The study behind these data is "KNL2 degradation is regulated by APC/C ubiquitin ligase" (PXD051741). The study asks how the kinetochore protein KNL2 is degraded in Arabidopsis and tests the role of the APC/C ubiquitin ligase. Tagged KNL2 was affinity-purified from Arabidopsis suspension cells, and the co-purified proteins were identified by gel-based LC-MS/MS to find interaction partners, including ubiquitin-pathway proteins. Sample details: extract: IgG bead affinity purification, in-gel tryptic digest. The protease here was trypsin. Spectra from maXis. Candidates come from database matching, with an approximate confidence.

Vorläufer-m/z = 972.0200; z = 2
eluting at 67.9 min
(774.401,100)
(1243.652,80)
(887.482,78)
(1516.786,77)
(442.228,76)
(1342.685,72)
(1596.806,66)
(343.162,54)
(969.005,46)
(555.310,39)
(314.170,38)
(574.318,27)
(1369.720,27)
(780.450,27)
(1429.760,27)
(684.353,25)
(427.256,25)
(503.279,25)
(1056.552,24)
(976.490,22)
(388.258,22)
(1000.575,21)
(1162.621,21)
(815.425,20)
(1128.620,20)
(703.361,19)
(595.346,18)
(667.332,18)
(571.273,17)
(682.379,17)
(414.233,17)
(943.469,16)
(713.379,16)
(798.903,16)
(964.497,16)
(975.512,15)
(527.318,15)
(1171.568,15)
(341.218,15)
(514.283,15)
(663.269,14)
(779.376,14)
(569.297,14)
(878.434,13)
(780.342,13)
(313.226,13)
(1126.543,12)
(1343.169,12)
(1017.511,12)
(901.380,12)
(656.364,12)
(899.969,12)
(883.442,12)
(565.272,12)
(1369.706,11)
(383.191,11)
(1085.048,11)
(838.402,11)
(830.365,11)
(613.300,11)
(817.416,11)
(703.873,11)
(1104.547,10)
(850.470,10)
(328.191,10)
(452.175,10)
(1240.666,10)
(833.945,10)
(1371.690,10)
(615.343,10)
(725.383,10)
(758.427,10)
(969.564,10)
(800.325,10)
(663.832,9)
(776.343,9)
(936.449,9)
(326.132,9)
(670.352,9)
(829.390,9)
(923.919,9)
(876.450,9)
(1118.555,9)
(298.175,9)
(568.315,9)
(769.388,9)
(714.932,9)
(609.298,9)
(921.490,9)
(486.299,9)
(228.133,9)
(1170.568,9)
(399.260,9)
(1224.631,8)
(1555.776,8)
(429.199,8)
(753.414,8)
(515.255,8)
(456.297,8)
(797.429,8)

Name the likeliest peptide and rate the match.
AEIISSVDQLIAEADIQK, probability 0.99

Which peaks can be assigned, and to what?
314.170 -> b(3), 343.162 -> internal VDQ, 388.258 -> y(3), 399.260 -> a(4), 427.256 -> b(4), 429.199 -> internal EADI, 503.279 -> y(4), 514.283 -> b(5), 574.318 -> y(5), 682.379 -> b(7)-H2O, 703.361 -> y(6), 774.401 -> y(7), 815.425 -> b(8), 887.482 -> y(8), 943.469 -> b(9), 1000.575 -> y(9), 1056.552 -> b(10), 1128.620 -> y(10), 1240.666 -> b(12), 1243.652 -> y(11), 1369.720 -> b(13), 1429.760 -> y(13), 1516.786 -> y(14), 1555.776 -> b(15)

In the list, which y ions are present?
y3, y4, y5, y6, y7, y8, y9, y10, y11, y13 and y14.